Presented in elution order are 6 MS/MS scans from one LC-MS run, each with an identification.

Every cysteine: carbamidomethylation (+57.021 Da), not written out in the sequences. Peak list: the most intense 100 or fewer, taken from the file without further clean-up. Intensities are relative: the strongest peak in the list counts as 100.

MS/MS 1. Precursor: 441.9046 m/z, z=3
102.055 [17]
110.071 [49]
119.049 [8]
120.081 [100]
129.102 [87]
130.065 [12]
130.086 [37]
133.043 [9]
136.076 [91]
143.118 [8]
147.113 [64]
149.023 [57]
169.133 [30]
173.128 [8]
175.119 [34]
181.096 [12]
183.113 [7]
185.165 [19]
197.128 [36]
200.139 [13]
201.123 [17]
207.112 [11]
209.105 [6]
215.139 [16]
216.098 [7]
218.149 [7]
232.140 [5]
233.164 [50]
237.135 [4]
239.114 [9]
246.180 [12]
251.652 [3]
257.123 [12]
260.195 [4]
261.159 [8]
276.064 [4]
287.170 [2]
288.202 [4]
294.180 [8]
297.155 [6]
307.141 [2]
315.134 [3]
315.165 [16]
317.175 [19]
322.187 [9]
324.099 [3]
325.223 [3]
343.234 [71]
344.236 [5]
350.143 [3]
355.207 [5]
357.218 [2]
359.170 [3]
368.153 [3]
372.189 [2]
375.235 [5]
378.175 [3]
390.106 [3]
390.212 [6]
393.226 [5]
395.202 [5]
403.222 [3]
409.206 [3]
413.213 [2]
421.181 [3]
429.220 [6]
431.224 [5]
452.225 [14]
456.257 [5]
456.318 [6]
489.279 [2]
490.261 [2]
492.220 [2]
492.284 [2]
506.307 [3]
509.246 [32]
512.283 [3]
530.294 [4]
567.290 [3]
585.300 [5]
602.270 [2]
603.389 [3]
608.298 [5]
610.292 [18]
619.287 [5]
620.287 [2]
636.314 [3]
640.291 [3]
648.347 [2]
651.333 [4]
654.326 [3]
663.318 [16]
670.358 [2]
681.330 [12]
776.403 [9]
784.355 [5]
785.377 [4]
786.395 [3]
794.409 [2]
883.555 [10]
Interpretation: SKNTVLATGGYGR
Confidence: very strong
Modified residues: none
Share of listed intensity explained: 23%
Order not shown by the fragments: S1-T4
Assigned peaks:
  136.076 imm(Y)
  175.119 y1
  207.112 b4-H2O++
  216.098 int TGG
  232.140 y2
  297.155 int NTV-H2O
  315.165 int NTV
  378.175 y3-NH3
  395.202 y3
  413.213 b4-H2O
  431.224 b4
  452.225 y4
  492.220 y5-NH3
  509.246 y5
  512.283 b5-H2O
  530.294 b5
  610.292 y6
  663.318 y7-H2O
  681.330 y7
  776.403 y8-H2O
  794.409 y8

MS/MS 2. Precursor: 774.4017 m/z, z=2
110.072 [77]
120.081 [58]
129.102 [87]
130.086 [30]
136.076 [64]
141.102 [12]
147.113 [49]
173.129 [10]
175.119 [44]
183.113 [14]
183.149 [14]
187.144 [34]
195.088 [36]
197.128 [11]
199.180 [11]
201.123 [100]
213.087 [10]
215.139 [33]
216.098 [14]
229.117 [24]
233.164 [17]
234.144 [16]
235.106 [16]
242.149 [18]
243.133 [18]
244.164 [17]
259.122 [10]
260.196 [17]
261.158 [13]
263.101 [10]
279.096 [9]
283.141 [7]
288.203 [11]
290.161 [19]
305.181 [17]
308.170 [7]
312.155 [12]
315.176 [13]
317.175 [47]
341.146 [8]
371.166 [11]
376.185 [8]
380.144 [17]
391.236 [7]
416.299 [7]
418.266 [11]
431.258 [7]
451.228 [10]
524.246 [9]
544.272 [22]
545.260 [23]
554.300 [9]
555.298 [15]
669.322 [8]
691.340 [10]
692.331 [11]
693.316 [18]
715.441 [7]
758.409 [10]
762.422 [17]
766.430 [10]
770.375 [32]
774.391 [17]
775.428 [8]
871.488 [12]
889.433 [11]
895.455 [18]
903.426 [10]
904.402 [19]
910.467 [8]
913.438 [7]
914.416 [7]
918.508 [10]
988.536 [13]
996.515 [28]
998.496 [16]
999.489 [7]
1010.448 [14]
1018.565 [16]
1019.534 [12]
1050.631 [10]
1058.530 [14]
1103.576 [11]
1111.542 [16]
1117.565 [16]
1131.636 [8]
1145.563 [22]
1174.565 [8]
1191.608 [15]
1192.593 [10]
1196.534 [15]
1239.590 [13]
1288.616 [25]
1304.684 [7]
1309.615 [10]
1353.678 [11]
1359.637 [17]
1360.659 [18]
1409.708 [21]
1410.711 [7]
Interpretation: FIDLREDLDGNIK
Confidence: strong
Modified residues: none
Share of listed intensity explained: 20%
Order not shown by the fragments: F1-I2, L4-R5, E6-D7, L8-D9
Assigned peaks:
  120.081 imm(F)
  129.102 y1-H2O
  130.086 y1-NH3
  147.113 y1
  233.164 a2
  260.196 y2
  261.158 b2
  376.185 b3
  431.258 y4
  692.331 b12-H2O++
  889.433 b7
  903.426 y8
  1117.565 b9
  1174.565 b10
  1288.616 b11
Apparently also in the isolation window: KVNSETVLFIIASK/2 at m/z 774.95, with y2 234.144, y3 305.181, y4 418.266, b8 871.488, b10 1131.636

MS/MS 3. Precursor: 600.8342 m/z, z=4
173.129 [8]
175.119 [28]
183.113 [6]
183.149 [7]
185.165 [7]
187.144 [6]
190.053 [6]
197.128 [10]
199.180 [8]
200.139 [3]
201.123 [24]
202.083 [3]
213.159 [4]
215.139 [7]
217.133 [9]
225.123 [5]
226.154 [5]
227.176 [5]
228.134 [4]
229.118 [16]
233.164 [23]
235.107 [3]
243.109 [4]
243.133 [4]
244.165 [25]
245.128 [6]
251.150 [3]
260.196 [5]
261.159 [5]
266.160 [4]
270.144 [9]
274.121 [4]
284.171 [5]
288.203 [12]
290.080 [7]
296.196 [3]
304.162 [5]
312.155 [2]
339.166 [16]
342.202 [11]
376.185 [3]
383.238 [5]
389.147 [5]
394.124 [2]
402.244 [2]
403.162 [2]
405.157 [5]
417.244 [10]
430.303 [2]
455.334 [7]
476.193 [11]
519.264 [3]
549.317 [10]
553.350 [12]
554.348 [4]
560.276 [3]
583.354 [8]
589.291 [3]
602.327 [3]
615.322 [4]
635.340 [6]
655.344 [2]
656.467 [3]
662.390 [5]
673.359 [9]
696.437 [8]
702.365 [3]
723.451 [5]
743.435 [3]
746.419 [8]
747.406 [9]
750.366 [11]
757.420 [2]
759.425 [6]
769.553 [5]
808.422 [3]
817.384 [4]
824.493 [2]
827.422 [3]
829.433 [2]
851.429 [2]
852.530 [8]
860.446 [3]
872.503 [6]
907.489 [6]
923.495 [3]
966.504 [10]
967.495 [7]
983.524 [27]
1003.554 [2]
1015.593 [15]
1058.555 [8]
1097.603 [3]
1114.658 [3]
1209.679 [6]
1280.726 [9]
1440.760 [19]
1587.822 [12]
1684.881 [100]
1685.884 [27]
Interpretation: FLDIVKPFCAILPEISRPER
Confidence: very strong
Modified residues: only the fixed ones
Share of listed intensity explained: 38%
Order not shown by the fragments: F1-L2, I4-K6, P13-E14, I15-P18
Assigned peaks:
  175.119 y1
  233.164 a2
  261.159 b2
  304.162 y2
  342.202 int LDI
  376.185 b3
  405.157 int PFC
  476.193 int PFCA
  702.365 int PFCAIL
  757.420 y6
  966.504 y8-NH3
  983.524 y8
  1209.679 y10
  1280.726 y11
  1440.760 y12
  1587.822 y13
  1684.881 y14
  1685.884 y14 13C

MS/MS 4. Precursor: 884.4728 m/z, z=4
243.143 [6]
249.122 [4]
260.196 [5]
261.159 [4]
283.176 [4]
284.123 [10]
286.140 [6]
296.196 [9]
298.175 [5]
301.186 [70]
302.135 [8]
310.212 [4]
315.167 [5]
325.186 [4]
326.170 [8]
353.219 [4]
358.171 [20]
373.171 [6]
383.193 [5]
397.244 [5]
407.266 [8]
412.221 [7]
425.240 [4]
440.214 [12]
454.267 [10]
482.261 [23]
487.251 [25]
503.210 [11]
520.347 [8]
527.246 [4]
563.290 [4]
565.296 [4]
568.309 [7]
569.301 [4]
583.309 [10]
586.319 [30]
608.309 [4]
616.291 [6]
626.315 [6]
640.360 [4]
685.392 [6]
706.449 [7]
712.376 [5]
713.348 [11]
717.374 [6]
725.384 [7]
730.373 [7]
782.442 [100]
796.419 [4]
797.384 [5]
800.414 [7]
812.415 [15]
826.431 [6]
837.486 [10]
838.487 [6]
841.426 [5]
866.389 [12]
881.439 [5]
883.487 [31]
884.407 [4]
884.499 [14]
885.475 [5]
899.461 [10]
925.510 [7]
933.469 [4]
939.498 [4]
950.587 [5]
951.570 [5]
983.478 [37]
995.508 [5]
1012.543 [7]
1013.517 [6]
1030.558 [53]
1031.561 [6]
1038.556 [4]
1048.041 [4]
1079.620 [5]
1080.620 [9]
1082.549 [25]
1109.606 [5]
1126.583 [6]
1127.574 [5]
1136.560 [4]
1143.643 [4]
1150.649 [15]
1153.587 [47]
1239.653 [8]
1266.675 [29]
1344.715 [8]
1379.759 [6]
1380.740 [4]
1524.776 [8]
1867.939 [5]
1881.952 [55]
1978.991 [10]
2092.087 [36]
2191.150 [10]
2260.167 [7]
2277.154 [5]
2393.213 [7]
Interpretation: NKDPLNDSVVALLGDSKDPLVSNLFTPVVGEPGK
Confidence: very strong
Modified residues: none
Share of listed intensity explained: 69%
Order not shown by the fragments: N1-K2, P4-L5, N6-D7, S8-V9, G14-D18, S22-N23, F25-T26, G30-E31, P32-K34
Assigned peaks:
  243.143 b2
  249.122 int FT
  261.159 int LF
  283.176 y3-H2O
  284.123 int GEP
  286.140 int LGD
  296.196 int PVV
  298.175 int TPV
  301.186 y3
  310.212 int PLV
  315.167 int SNL
  325.186 int PLN
  326.170 int DPL
  353.219 int PVVG
  358.171 b3
  383.193 int VGEP
  397.244 int PLVS
  412.221 y4-H2O
  425.240 int DPLV
  440.214 int DPLN
  454.267 int KDPL
  482.261 int PVVGE
  487.251 y5
  527.246 int PLNDS
  568.309 b5
  569.301 y6-NH3
  586.319 y6
  626.315 int PLNDSV
  685.392 y7
  782.442 y8
  797.384 b7
  866.389 b8-H2O
  983.478 b9
  1012.543 y10-H2O
  1013.517 y10-NH3
  1030.558 y10
  1031.561 y10 13C
  1082.549 b10
  1126.583 y22-NH3++
  1136.560 b11-NH3
  1143.643 y11
  1153.587 b11
  1266.675 b12
  1344.715 y13
  1379.759 b13
  1881.952 b18
  1978.991 b19
  2092.087 b20
  2191.150 b21
  2260.167 b22-H2O
Apparently also in the isolation window: ATEAAGSGHPTSCASLAEIMSVLFLK/3 at m/z 883.44, with y2 260.196, b3 302.135, b4 373.171, y3 407.266, y4 520.347, y6 706.449, y7 837.486, y9 1079.620, y10 1150.649

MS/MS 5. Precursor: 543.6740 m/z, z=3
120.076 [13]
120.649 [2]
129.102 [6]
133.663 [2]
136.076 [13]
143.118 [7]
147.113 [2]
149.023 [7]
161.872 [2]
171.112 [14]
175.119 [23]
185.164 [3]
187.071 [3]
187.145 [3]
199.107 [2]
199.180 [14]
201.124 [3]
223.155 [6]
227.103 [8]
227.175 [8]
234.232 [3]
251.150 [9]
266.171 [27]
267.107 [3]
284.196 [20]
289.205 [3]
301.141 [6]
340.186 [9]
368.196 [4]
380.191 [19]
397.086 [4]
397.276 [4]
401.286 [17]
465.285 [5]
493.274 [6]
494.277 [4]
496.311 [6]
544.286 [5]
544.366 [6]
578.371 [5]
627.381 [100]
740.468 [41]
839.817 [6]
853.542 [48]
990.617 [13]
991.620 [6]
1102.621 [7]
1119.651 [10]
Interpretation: LGILLEHLIPELLR
Confidence: very strong
Modified residues: none
Share of listed intensity explained: 73%
Order not shown by the fragments: L1-G2, P10-E11
Assigned peaks:
  143.118 a2
  171.112 b2
  175.119 y1
  199.107 int PE-CO
  199.180 int IL-CO
  223.155 int HL-CO
  227.103 int PE
  227.175 int IL
  251.150 int HL
  267.107 int EH
  284.196 b3
  340.186 int IPE
  380.191 int LEH
  397.276 b4
  401.286 y3
  493.274 int LLEH
  627.381 y5
  740.468 y6
  853.542 y7
  990.617 y8
  991.620 y8 13C
  1102.621 y9-NH3
  1119.651 y9

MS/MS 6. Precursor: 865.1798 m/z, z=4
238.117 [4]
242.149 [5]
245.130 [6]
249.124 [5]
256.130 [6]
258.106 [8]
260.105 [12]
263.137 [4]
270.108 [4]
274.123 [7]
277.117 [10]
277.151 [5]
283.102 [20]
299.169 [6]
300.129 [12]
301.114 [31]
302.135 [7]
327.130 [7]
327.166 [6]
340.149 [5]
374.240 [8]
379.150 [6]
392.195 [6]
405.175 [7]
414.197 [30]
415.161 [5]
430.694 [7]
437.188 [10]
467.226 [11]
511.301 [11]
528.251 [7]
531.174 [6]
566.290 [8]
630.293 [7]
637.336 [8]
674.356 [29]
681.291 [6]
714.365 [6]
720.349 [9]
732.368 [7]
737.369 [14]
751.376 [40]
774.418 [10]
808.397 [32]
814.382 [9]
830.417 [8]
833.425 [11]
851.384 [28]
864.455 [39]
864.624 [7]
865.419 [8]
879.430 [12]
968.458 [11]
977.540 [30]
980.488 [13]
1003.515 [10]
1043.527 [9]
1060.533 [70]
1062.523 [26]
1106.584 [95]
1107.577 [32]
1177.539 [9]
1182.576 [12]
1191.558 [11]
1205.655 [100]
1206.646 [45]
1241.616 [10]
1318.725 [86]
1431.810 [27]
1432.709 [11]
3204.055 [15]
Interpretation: LAMQEFMILPTGASSFTEAMQIGTEVYHNLK
Confidence: strong
Modified residues: none
Share of listed intensity explained: 25%
Order not shown by the fragments: L1-F6, I8-A19, M20-I22, T24-V26, N29-K31
Assigned peaks:
  238.117 int PTG-H2O
  256.130 int PTG
  299.169 int QIG
  302.135 int TEA
  327.166 int PTGA
  374.240 y3
  405.175 int QEF
  414.197 int PTGAS
  511.301 y4
  674.356 y5
  720.349 b6
  808.397 y14-NH3++
  851.384 b7
  1003.515 y8
  1043.527 y9-NH3
  1060.533 y9
  1182.576 y22-NH3++
  1432.709 y12

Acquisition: Sample source (organism): Schistosoma mansoni. Experimental condition: material: male posterior third (back end); time: adult, 45 days after mouse infection; sex: male. For digestion, trypsin was used.